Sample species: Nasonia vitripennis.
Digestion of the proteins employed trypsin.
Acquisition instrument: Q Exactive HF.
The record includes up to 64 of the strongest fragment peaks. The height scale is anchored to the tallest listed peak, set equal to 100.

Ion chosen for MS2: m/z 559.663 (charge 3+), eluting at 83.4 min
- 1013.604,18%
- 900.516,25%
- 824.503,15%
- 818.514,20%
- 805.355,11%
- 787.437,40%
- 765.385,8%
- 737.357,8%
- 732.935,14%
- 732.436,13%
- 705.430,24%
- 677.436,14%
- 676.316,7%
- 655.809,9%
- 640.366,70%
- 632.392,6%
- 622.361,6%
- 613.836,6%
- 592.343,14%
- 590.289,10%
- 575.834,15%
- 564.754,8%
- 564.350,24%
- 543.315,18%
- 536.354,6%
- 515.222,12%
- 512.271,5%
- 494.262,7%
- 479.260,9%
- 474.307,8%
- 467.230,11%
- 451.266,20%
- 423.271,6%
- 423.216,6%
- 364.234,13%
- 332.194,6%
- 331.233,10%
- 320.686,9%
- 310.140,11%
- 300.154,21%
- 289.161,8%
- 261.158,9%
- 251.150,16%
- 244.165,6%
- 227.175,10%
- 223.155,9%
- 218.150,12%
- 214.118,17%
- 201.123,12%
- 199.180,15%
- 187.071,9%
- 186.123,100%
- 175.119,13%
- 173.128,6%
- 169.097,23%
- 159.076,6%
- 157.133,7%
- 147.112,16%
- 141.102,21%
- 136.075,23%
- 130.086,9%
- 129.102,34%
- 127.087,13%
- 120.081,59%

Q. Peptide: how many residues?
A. 15 residues.

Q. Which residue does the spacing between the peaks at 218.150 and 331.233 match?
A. The gap comes to 113.083. The residue that fits is leucine or isoleucine (L/I), residue mass 113.084.

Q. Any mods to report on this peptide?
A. Modifications to report: none.

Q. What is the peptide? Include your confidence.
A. NVSLLHLIFPPDIAK 99%

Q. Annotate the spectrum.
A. 120.081 = immonium F, 129.102 = y1-H2O, 130.086 = y1-NH3, 147.112 = y1, 186.123 = a2, 199.180 = int(LL-CO), 201.123 = y2-NH3, 214.118 = b2, 218.150 = y2, 223.155 = int(LH-CO), 227.175 = int(LL), 251.150 = int(LH), 261.158 = int(IF), 310.140 = int(PPD), 320.686 = y6^2, 331.233 = y3, 364.234 = int(LLH), 451.266 = int(SLLH), 494.262 = int(PPDIA), 543.315 = y5, 575.834 = y10^2, 622.361 = y6-H2O, 640.366 = y6, 732.436 = y13^2, 732.935 = y13^2 isotope, 787.437 = y7, 900.516 = y8, 1013.604 = y9
Likely also present: DAIILIFANK, 2+, precursor 559.33. Ions: 187.071 = b2, 300.154 = b3, 332.194 = y3, 479.260 = y4, 592.343 = y5, 705.430 = y6, 818.514 = y7